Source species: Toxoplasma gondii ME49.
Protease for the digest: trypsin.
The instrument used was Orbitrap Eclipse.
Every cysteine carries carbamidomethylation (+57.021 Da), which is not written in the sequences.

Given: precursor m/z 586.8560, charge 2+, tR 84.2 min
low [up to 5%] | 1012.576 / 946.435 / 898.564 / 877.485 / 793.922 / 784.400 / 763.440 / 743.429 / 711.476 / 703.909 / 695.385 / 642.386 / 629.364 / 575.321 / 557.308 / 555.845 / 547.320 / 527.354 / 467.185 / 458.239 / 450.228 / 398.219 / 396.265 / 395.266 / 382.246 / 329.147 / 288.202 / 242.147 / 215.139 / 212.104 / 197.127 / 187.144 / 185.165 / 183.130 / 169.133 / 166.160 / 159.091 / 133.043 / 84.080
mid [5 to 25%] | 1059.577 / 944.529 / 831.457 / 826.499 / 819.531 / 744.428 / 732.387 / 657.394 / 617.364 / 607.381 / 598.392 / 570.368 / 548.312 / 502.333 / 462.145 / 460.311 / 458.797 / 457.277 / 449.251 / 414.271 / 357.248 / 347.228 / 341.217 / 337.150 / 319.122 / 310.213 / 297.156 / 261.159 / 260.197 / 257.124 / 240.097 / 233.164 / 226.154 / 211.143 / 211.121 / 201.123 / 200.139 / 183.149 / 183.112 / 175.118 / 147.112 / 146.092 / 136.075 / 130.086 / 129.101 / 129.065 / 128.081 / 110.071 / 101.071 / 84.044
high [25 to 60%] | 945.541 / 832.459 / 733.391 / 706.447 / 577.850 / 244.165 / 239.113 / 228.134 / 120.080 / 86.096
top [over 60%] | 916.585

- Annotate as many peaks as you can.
  147.11 is y1+ +K, 260.20 is y2+ +L, 347.23 is y3+ +S, 460.31 is y4+ +L, 607.38 is y5+ +F, 706.45 is y6+ +V, 819.53 is y7+ +L, 916.59 is y8+ +P, 458.80 is y8++, 257.12 is b2+ +QQ, 129.10 is y1-H2O+, 130.09 is y1-NH3+, 239.11 is b2-H2O+, 240.10 is b2-NH3+, 337.15 is b3-NH3+, 449.25 is b4-H2O+, 450.23 is b4-NH3+, 548.31 is b5-H2O+, 695.39 is b6-H2O+, 101.07 is a1+, 577.85 is precursor-H2O++, 183.11 is LS-H2O internal, 183.15 is PL-CO internal, 201.12 is LS internal, 211.14 is PL internal, 233.16 is FL-CO internal, 261.16 is FL internal, 310.21 is PLV internal, 457.28 is PLVF internal, 570.37 is PLVFL internal, 657.39 is PLVFLS internal, 84.04 is imm Q-NH3, 84.08 is imm K-NH3, 86.10 is imm L/I, 120.08 is imm F

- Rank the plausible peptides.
  QQPLVFLSLK
Est. probability: 99%
Probably co-isolated: LNLVDDLTLR, charge 2, m/z 586.34; its peaks: 175.12 is y1+, 228.13 is b2+, 288.20 is y2+, 341.22 is b3+, 502.33 is y4+, 617.36 is y5+, 732.39 is y6+, 831.46 is y7+